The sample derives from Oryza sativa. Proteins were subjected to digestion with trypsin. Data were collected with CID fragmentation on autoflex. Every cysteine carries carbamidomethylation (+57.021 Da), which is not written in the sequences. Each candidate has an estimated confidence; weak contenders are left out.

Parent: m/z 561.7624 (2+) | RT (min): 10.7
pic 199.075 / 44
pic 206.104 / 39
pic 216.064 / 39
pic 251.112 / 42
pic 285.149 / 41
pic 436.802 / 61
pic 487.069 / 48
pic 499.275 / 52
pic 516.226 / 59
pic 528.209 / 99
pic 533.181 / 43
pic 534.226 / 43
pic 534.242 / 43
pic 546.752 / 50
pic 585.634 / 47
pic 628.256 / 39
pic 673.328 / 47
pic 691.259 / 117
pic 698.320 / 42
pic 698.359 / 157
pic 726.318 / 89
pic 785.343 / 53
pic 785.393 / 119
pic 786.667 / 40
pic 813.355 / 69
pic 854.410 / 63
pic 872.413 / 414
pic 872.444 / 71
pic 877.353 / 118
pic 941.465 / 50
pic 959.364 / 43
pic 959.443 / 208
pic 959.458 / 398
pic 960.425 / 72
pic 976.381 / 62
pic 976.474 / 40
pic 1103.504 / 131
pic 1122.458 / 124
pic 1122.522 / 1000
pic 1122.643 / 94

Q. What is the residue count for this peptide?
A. Peptide length = 9 residues.

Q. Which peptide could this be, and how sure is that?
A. YSSSHEWVK
Match confidence: high, 99%
Other possibilities: none in contention

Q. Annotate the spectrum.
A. 1122.522 [precursor]; 872.413 [y7]; 959.458 [y8]; 698.359 [y5]; 785.393 [y6]; 877.353 [b7]; 691.259 [b6]; 854.410 [y7-H2O]; 941.465 [y8-H2O]